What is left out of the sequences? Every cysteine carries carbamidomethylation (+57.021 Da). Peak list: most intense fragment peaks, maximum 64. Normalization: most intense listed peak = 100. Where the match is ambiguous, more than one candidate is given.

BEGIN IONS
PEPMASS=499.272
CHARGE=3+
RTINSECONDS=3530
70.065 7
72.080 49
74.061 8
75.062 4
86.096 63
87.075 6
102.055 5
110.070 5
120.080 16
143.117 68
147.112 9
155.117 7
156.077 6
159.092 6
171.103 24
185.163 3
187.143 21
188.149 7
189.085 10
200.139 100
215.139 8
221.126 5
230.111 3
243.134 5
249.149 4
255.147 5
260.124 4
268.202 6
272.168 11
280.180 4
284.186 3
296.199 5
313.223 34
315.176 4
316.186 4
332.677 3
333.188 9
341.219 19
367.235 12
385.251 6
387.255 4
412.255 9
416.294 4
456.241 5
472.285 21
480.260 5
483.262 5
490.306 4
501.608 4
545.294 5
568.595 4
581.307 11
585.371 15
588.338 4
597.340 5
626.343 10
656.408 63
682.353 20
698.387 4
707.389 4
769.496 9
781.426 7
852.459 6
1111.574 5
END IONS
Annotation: [(147.112, "y1+ +K"), (74.061, "y1++"), (333.188, "y2+ +W"), (480.260, "y3+ +F"), (581.307, "y4+ +T"), (682.353, "y5+ +T"), (781.426, "y6+ +V"), (852.459, "y7+ +A"), (1111.574, "y10+ +TSA"), (332.677, "y5-H2O++"), (367.235, "b4-H2O+"), (626.343, "b7-H2O+"), (143.117, "a2+"), (230.111, "int(SAA)"), (260.124, "int(TSA)"), (316.186, "int(TIT)"), (72.080, "imm(V)"), (86.096, "imm(L/I)"), (120.080, "imm(F)"), (159.092, "imm(W)")]
Assignment: GITITSAAVTTFWK
Certainty: firm
Other candidates: none in contention
Bond coverage: 8 of 13; Species: Pseudomonas taiwanensis

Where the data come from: The sample material stems from Pseudomonas taiwanensis. Sample conditions: strain: VLB120; material: cells. Proteins were digested with trypsin. The instrument was 6550 iFunnel Q-TOF LC/MS.